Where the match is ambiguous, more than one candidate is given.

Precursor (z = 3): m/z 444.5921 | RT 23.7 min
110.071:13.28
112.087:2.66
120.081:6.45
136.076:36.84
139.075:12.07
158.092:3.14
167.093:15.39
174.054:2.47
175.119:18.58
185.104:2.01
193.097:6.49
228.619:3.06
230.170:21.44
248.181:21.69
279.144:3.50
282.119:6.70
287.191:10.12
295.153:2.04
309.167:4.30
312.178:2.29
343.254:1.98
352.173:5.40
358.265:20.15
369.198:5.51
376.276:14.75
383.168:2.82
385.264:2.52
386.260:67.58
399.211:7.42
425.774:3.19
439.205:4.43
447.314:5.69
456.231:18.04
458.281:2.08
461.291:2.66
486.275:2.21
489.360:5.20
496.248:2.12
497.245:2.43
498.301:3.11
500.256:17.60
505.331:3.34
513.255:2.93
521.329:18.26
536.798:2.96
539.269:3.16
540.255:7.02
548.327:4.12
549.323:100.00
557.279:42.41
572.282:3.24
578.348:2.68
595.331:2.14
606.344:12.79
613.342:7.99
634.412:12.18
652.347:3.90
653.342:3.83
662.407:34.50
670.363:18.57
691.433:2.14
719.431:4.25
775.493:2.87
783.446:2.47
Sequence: [TMT6plex]-GVYLLTSH[Carbamidomethyl]R (highly likely)
Modifications: a TMT 6/10/11-plex tag on the N-terminus and carbamidomethylation on H8 | Elemental formula: C57[13C]4H99N16[15N]O16 | Calculated mass: 1330.7560 Da | Share of listed intensity explained: 72% | Bonds covered: 8 of 8 | Source protein: Retinol-binding protein 3 (RBP3, P10745) | Protein positions: 536-544 | Organism: Homo sapiens
Peak identities: 110.071 = H immonium, 112.087 = R-NH3 immonium, 136.076 = Y immonium, 158.092 = y1-NH3, 175.119 = y1, 185.104 = y2++, 228.619 = y3++, 230.170 = intact tag, 279.144 = y4++, 282.119 = internal SH[Carbamidomethyl], 287.191 = b1, 352.173 = y2-NH3, 358.265 = a2, 369.198 = y2, 383.168 = internal TSH[Carbamidomethyl], 386.260 = b2, 439.205 = y3-NH3, 456.231 = y3, 496.248 = internal LTSH[Carbamidomethyl], 521.329 = a3, 539.269 = y4-H2O, 540.255 = y4-NH3, 549.323 = b3, 557.279 = y4, 634.412 = a4, 652.347 = y5-H2O, 653.342 = y5-NH3, 662.407 = b4, 670.363 = y5, 775.493 = b5, 783.446 = y6

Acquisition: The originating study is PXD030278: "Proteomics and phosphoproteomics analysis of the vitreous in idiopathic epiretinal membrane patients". The sample derives from Homo sapiens. Conditions of this sample: material: vitreous humor. The protein sample was treated with trypsin for digestion. Spectra were recorded on Orbitrap Exploris 480 using HCD fragmentation.